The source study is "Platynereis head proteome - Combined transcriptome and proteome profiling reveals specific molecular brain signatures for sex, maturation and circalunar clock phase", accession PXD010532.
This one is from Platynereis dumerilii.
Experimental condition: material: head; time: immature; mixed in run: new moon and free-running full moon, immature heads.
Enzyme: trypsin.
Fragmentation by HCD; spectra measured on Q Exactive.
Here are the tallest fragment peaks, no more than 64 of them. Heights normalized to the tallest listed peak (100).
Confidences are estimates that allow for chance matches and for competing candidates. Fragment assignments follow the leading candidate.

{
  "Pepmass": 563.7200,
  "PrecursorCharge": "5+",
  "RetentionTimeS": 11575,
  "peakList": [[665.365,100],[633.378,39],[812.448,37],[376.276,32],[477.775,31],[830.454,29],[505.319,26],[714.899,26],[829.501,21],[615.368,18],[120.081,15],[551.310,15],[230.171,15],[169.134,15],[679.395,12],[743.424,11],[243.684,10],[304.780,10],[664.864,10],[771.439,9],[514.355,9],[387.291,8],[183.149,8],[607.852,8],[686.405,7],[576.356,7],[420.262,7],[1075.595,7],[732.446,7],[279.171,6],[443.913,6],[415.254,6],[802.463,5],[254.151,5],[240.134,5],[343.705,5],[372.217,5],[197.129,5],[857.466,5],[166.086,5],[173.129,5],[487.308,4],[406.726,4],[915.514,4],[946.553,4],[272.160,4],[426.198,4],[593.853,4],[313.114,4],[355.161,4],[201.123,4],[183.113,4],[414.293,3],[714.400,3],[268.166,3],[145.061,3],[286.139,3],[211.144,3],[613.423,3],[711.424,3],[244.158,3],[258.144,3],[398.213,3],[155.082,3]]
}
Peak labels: 376.276 (y1 +K[+229.1629]), 505.319 (y2 +E), 576.356 (y3 +A), 633.378 (y4 +G), 732.446 (y5 +V), 829.501 (y6 +P), 415.254 (y6^2), 420.262 (b3^2 +[+229.1629]-K[+229.1629]HD), 477.775 (b4^2 +D), 551.310 (b5^2 +F), 607.852 (b6^2 +L), 665.365 (b7^2 +D), 443.913 (b7^3), 714.899 (b8^2 +V), 771.439 (b9^2 +L), 857.466 (b11^2 +N[+0.9840]G), 487.308 (y2-H2O), 244.158 (y2-H2O^2), 615.368 (y4-H2O), 169.134 (int PV-CO), 173.129 (int LS-CO), 183.113 (int LS-H2O), 197.129 (int PV), 201.123 (int LS), 240.134 (int GLS-H2O), 254.151 (int PVG), 258.144 (int GLS), 268.166 (int APV), 272.160 (int LSA), 286.139 (int LN[+0.9840]G), 120.081 (Imm-F), 230.171 (cleaved tag)
Candidate: [+229.1629]-K[+229.1629]HDDFLDVLN[+0.9840]GLSAPVGAEK[+229.1629] with an M+1 precursor, probability 90%
Molecular formula: C118[13C]12H208N27[15N]3O38
Calculated mass: 2812.5579 Da
Backbone bonds with an ion: 14 of 19
Protein: Myohemerythrin (A0A411F675)
Neutral mass: 2813.564 Da (M+1 peak)